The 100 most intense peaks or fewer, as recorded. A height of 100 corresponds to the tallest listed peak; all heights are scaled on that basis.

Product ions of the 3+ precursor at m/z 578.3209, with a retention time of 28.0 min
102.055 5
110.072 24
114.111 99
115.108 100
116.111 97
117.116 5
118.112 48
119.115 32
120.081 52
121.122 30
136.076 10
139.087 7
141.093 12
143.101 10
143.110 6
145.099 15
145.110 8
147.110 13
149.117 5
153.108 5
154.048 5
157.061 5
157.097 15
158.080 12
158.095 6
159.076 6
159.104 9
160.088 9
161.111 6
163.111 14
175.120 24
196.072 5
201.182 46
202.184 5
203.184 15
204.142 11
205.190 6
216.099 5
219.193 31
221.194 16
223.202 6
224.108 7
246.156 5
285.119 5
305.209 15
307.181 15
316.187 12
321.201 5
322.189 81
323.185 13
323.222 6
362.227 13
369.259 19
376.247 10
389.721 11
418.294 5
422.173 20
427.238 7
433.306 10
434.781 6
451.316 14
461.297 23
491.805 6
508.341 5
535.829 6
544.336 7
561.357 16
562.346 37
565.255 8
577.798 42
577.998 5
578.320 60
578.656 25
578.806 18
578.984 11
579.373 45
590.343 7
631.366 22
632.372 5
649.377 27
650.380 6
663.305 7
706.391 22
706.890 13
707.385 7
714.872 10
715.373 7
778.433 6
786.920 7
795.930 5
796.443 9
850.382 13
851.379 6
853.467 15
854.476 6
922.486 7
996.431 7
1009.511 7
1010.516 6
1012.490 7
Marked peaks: 102.055: E immonium; 114.111: reporter ion; 115.108: reporter ion; 116.111: reporter ion; 117.116: reporter ion; 118.112: reporter ion; 119.115: reporter ion; 121.122: reporter ion; 158.095: y1-NH3; 175.120: y1; 322.189: y2; 369.259: b1++; 434.781: b2++; 535.829: b4++; 578.320: parent+++; 578.656: parent+++ iso1; 663.305: y5; 706.391: b7++; 706.890: b7++ iso1; 707.385: b7++ iso2; 996.431: y8
Top candidate: [iTRAQ8plex]-K[iTRAQ8plex]MTTPEDFR, high
Modifications: an iTRAQ 8-plex tag on the N-terminus and an iTRAQ 8-plex tag on K1; Matched intensity: 42%; Cleavages seen: 5 of 8; Protein match: Proton-coupled amino acid transporter 4 (C7M84_017312, A0A423SKH6); Position in protein: 279-287

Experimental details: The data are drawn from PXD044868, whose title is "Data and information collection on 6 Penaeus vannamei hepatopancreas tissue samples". The sample analysed here came from Penaeus vannamei. Sample details: material: hepatopancreas; treatment: white spot syndrome virus infection; time: 12 h post infection. The sample was digested using trypsin. Mass spectrometer used: Q Exactive HF.